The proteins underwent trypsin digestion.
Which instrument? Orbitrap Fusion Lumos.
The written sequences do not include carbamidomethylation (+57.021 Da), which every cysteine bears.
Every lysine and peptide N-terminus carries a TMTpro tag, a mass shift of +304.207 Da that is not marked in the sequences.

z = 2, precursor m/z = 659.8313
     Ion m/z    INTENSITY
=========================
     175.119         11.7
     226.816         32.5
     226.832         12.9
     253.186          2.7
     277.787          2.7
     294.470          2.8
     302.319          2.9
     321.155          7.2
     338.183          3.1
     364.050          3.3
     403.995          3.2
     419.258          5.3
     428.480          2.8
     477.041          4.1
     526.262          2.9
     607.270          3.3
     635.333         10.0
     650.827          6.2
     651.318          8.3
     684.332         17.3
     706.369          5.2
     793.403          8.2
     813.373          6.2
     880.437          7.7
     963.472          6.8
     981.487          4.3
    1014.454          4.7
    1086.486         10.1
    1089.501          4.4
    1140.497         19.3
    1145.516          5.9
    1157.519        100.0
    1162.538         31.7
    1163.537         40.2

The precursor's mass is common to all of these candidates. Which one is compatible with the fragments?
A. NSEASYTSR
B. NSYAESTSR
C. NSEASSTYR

The answer is C, NSEASSTYR.

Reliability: 99%
Interpreted peaks: y6 = 684.332, y1 = 175.119, b3 = 635.333, precursor-NH3^2 = 651.318, b5 = 793.403, b6 = 880.437, y2-NH3 = 321.155, b7-H2O = 963.472, precursor-H2O^2 = 650.827, y7 = 813.373, b1 = 419.258, b4 = 706.369, b7 = 981.487, y2 = 338.183, y4 = 526.262